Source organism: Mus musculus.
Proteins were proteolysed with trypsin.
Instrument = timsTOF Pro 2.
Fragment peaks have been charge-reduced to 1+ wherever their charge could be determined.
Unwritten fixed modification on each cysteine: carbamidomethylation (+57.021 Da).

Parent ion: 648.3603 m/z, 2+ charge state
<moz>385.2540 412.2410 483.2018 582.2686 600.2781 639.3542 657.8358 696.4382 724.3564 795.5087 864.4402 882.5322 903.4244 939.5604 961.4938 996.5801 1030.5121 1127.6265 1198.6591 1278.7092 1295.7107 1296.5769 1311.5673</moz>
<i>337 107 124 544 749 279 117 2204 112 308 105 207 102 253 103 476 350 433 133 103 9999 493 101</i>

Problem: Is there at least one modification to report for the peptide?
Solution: Negative.

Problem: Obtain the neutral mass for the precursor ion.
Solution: With 1.00728 as the proton mass, (m/z − 1.00728) × 2 = 1294.706 Da.

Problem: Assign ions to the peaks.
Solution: 385.2540 y3 +PLR | 696.4382 y6 +PTL | 795.5087 y7 +V | 882.5322 y8 +S | 939.5604 y9 +G | 996.5801 y10 +G | 1127.6265 y11 +M | 1198.6591 y12 +A | 600.2781 b7 | 483.2018 b6-H2O | 582.2686 b7-H2O | 639.3542 parent-H2O^2 | 1295.7107 parent

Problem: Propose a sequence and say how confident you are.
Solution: PAMGGSVPTLPLR
Assignment confidence: almost certain, 99%

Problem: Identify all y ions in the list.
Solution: y3, y6, y7, y8, y9, y10, y11 and y12.

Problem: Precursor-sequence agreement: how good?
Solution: By calculation the m/z is 648.3606, which means an error of -0.5 ppm.

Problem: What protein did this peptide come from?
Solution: Nuclear receptor coactivator 3 (Ncoa3, O09000), residues 941 to 953.